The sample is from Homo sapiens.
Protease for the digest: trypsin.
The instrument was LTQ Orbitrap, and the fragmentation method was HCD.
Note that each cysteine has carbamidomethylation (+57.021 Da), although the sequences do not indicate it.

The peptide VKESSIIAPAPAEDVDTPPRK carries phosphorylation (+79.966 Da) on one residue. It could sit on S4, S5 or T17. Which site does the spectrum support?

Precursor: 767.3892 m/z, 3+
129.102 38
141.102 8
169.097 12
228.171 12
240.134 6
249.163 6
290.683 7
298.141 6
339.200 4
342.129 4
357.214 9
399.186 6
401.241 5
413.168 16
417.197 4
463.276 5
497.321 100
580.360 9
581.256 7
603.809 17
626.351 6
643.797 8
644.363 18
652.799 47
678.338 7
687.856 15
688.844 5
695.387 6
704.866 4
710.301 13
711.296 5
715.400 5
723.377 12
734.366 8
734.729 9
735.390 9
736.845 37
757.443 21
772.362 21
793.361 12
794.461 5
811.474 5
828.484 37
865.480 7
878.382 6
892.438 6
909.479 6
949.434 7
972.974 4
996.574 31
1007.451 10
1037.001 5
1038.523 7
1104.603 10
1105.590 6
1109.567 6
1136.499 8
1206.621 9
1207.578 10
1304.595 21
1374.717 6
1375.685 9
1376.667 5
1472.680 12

Modification at T17 explains y11^2 at 652.799, y13^2 at 736.845 and b8 at 828.484; modification at S5 does not. Judged by y11^2 at 652.799, y13^2 at 736.845 and b8 at 828.484, the fit is to T17 and not to S4. T17 bears the modification, and the peptide is VKESSIIAPAPAEDVDT[+79.9663]PPRK.

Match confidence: 0.99
Peak identities: y4 (497.321), y4^2 (249.163), y5 (678.338), y6 (793.361), y7 (892.438), y8 (1007.451), y9 (1136.499), y11 (1304.595), y11^2 (652.799), y13 (1472.680), y13^2 (736.845), y14^2 (772.362), y19^2 (1037.001), y20^3 (734.366), b2 (228.171), b3 (357.214), b6 (644.363), b7 (757.443), b8 (828.484), b9^2 (463.276), b10 (996.574), b14^2 (704.866), y1-H2O (129.102), y5-H3PO4 (580.360), y5-H3PO4^2 (290.683), y6-H3PO4 (695.387), y8-H3PO4 (909.479), y9-H3PO4 (1038.523), y10-H3PO4 (1109.567), y11-H3PO4 (1206.621), y11-H3PO4^2 (603.809), y11-H2O^2 (643.797), y13-H3PO4^2 (687.856), y14-H3PO4^2 (723.377), b3-H2O (339.200), b6-H2O (626.351), parent-H3PO4^3 (734.729), internal-AP-CO (141.102), internal-AP (169.097), internal-APA (240.134), internal-PAE (298.141), internal-SSII (401.241), internal-PAED (413.168), internal-ESSI (417.197), internal-PAPAED (581.256)